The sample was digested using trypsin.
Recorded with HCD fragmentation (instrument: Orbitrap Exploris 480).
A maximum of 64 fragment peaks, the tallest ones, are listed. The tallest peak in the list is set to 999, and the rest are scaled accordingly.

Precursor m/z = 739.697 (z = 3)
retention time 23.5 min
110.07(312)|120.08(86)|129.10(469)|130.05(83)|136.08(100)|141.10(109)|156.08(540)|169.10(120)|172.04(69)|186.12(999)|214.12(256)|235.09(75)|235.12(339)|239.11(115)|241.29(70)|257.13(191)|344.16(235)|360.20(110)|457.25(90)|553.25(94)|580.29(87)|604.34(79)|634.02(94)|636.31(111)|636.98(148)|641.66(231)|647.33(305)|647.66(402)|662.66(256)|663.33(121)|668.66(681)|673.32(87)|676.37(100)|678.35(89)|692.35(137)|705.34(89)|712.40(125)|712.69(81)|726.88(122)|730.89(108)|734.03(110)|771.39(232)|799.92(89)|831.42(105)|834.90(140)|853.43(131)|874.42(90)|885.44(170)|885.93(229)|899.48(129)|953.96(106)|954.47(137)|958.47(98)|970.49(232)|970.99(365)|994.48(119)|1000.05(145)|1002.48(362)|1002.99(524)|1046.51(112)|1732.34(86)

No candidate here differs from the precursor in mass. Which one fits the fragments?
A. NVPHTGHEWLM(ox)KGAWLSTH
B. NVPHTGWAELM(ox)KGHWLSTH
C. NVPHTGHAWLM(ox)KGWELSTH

A, NVPHTGHEWLM(ox)KGAWLSTH. Matched b and y fragment ions: 12 for A, 9 for B and 9 for C.

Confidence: near certain
Peaks accounted for: {"y1 +H": 156.08, "y2 +T": 257.13, "y3 +S": 344.16, "y4 +L": 457.25, "y7 +GAW": 771.39, "y8 +K": 899.48, "y9 +M(ox)": 1046.51, "y14²⁺": 834.90, "y15²⁺ +T": 885.44, "y16²⁺ +H": 953.96, "y17²⁺ +P": 1002.48, "y17³⁺": 668.66, "b2 +NV": 214.12, "y2-H2O": 239.11, "y15-CH4SO²⁺": 853.43, "y17-CH4SO²⁺": 970.49, "a2": 186.12, "precursor-NH3³⁺": 734.03, "immonium H": 110.07, "y15²⁺ M+1": 885.93, "y16²⁺ M+1": 954.47, "y17-CH4SO²⁺ M+1": 970.99, "y17²⁺ M+1": 1002.99}